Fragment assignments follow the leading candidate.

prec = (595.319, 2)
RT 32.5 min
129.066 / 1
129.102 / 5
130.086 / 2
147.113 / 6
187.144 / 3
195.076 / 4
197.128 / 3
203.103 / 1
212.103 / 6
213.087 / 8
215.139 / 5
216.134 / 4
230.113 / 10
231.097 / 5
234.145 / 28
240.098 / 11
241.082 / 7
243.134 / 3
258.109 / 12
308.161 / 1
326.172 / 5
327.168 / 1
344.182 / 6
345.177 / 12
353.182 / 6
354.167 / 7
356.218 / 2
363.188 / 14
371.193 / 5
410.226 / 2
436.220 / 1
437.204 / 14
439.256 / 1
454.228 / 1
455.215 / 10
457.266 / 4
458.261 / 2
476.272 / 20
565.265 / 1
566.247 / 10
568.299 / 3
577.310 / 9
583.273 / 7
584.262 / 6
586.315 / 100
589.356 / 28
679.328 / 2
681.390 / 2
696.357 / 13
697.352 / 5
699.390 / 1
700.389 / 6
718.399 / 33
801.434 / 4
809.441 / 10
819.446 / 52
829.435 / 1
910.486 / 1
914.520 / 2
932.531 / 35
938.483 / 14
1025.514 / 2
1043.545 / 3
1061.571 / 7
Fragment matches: 147.113 = y1+ +K, 234.145 = y2+ +S, 363.188 = y3+ +E, 476.272 = y4+ +L, 589.356 = y5+ +L, 718.399 = y6+ +E, 819.446 = y7+ +T, 410.226 = y7++, 932.531 = y8+ +L, 1061.571 = y9+ +E, 258.109 = b2+ +QE, 371.193 = b3+ +L, 129.102 = y1-H2O+, 130.086 = y1-NH3+, 216.134 = y2-H2O+, 345.177 = y3-H2O+, 458.261 = y4-H2O+, 700.389 = y6-H2O+, 801.434 = y7-H2O+, 914.520 = y8-H2O+, 240.098 = b2-H2O+, 241.082 = b2-NH3+, 353.182 = b3-H2O+, 354.167 = b3-NH3+, 454.228 = b4-H2O+, 455.215 = b4-NH3+, 583.273 = b5-H2O+, 584.262 = b5-NH3+, 696.357 = b6-H2O+, 809.441 = b7-H2O+, 938.483 = b8-H2O+, 1025.514 = b9-H2O+, 230.113 = a2+, 586.315 = p-H2O++, 187.144 = LT-CO internal, 197.128 = LT-H2O internal, 203.103 = TE-CO internal, 213.087 = TE-H2O internal, 215.139 = LT internal, 231.097 = TE internal, 243.134 = EL internal, 326.172 = ELT-H2O internal, 344.182 = ELT internal, 356.218 = ELL internal, 457.266 = LTEL internal
Proposed sequence: QELTELLESK
Confidence: 99%
Modifications: none; Elemental formula: C51H88N12O20; Monoisotopic mass: 1188.6238 Da; Backbone bonds with an ion: 9 of 9; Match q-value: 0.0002; Measured neutral mass: 1188.623 Da

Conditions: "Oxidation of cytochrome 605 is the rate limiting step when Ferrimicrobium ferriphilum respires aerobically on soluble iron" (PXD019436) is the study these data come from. Species of origin: Ferrimicrobium acidiphilum DSM 19497. Experimental condition: strain: DSM 19497; material: cells. Digestion enzyme: trypsin. For these measurements the instrument was Orbitrap Fusion and fragmentation was done by HCD.